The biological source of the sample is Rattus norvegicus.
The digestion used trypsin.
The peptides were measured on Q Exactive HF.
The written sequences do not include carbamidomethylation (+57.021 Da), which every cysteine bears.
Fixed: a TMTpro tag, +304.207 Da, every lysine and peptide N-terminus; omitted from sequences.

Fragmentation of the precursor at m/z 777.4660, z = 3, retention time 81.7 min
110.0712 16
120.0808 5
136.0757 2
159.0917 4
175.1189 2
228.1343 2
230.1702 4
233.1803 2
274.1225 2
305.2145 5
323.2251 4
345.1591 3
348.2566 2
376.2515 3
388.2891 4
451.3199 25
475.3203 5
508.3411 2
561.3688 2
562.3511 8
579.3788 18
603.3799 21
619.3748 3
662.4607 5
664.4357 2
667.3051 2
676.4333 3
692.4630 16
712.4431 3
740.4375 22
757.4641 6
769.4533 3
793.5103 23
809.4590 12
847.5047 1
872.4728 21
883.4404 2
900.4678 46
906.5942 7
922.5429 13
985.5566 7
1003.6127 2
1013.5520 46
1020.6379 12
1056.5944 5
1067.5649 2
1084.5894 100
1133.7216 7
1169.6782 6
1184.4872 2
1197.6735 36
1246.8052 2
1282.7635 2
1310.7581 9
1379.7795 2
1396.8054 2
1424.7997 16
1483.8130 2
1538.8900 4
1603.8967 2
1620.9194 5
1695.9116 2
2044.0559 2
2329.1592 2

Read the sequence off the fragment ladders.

With a charge of 3+, the precursor at m/z 777.4660 amounts to 2329.376 Da as a neutral molecule.

Series: y; read from: C-terminus; start: water plus a proton (19.018):
y1 451.3199: +432.3021 = K(+304.21)
y2 579.3788: +128.0589 = Q
y3 692.4630: +113.0842 = L/I
y4 793.5103: +101.0473 = T
y5 906.5942: +113.0839 = L/I
y6 1020.6379: +114.0437 = N
y7 1133.7216: +113.0837 = L/I
y8 1246.8052: +113.0836 = L/I
Going from the last y ion to the whole peptide (MH+): 1083.58 = an unassigned stretch

b ladder, read from the N-terminal end, beginning with a proton (1.007):
b1 376.2515: +375.2442 = A with the terminal +304.21
b2 475.3203: +99.0688 = V
b3 603.3799: +128.0596 = Q
b4 740.4375: +137.0576 = H
b5 900.4678: +160.0303 = C(+57.02)
b6 1013.5520: +113.0842 = L/I
b7 1084.5894: +71.0374 = A
b8 1197.6735: +113.0841 = L/I
b9 1310.7581: +113.0846 = L/I
b10 1424.7997: +114.0416 = N

For the matched peptide, AVQHCLALLNLTLQK, the calculated mass is 2329.380 Da. These steps cannot tell L from I.

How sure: 0.99
Fragment ions: 451.3199 y1 +K | 579.3788 y2 +Q | 692.4630 y3 +L | 793.5103 y4 +T | 906.5942 y5 +L | 1020.6379 y6 +N | 1133.7216 y7 +L | 1246.8052 y8 +L | 376.2515 b1 +A | 475.3203 b2 +V | 603.3799 b3 +Q | 740.4375 b4 +H | 900.4678 b5 +C | 1013.5520 b6 +L | 1084.5894 b7 +A | 1197.6735 b8 +L | 1310.7581 b9 +L | 1424.7997 b10 +N | 769.4533 b11++ +L | 561.3688 y2-H2O | 562.3511 y2-NH3 | 1003.6127 y6-NH3 | 883.4404 b5-NH3 | 1067.5649 b7-NH3 | 1620.9194 b12-H2O | 348.2566 a1 | 712.4431 a4 | 872.4728 a5 | 985.5566 a6 | 1056.5944 a7 | 1169.6782 a8 | 1282.7635 a9 | 1396.8054 a10 | 228.1343 int(VQ) | 274.1225 int(CL) | 345.1591 int(CLA) | 110.0712 imm. H | 305.2145 whole tag